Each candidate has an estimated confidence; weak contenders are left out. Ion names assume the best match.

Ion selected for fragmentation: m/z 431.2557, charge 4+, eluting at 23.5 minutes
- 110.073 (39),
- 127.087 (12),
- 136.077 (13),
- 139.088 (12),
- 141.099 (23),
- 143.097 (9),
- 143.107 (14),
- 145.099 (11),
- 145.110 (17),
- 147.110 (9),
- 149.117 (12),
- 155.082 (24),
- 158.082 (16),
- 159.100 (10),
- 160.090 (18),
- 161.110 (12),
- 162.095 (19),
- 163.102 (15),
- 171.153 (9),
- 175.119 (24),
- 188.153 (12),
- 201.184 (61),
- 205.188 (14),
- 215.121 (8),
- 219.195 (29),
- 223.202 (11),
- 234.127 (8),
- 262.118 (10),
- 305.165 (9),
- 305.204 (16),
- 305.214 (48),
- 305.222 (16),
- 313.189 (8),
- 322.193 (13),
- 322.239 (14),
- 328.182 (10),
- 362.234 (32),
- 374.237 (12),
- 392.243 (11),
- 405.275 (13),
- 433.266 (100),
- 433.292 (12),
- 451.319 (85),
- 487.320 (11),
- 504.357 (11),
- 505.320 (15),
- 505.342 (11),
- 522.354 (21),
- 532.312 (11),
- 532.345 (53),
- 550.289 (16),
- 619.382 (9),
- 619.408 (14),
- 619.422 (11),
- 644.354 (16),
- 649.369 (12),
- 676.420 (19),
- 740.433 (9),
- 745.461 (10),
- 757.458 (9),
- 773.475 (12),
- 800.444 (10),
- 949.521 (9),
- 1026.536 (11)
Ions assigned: whole tag = 305.21; int VVN = 313.19; a1 = 405.28; b1 = 433.27; y1 = 451.32; y2-NH3 = 505.32; y2 = 522.35; b2 = 532.35; y3 = 619.41; y4 = 676.42; b4 = 745.46; y5 = 773.48
Shortlist:
1. (itraq8)-QVVNFGPGPAK(itraq8) [0.99]
Mods: an iTRAQ 8-plex tag on the N-terminus and an iTRAQ 8-plex tag on K11
Elemental formula: C65[13C]14H128N20[15N]2O20
Mass error: -8.6 ppm
Intensity explained: 34%
Bond coverage: 8 of 10
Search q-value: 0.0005
Protein: Phosphoserine aminotransferase (PSAT1, A0ABI7Y154)
Residues: 6-16
Precursor neutral mass: 1720.994 Da

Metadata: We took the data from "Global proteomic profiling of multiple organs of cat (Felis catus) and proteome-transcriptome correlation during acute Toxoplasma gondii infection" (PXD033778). Taxon: Felis catus. Sample details: time: 7 days post-infection. Proteins were proteolysed with trypsin. Instrument = TripleTOF 5600.